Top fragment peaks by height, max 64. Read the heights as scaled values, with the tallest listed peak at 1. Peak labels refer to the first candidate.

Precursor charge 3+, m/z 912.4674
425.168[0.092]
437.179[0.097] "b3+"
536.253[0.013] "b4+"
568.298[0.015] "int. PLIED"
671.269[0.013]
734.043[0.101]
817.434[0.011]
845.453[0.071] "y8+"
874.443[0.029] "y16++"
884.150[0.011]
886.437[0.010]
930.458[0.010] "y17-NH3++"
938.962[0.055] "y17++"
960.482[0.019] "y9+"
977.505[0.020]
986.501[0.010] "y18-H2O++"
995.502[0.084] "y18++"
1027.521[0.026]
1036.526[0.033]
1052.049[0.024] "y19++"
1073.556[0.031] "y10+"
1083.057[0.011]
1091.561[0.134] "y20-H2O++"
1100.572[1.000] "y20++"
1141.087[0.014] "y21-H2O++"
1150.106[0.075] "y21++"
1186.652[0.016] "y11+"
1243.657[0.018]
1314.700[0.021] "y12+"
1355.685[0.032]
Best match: SYWVPLIEDSCKQILDAARNTNAK (prob. 0.90)
Matched intensity: 82%; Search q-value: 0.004; Source protein: Small ribosomal subunit protein uS10c (RPS10, Q9LK61); Protein positions: 101-124; Observed mass: 2734.380 Da

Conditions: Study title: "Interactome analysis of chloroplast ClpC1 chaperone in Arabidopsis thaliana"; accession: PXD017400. The sample comes from Arabidopsis thaliana. Conditions of this sample: material: rosette leaf, StrepTactin affinity eluate. Peptides were generated by digestion with trypsin. Instrument of acquisition: Q Exactive.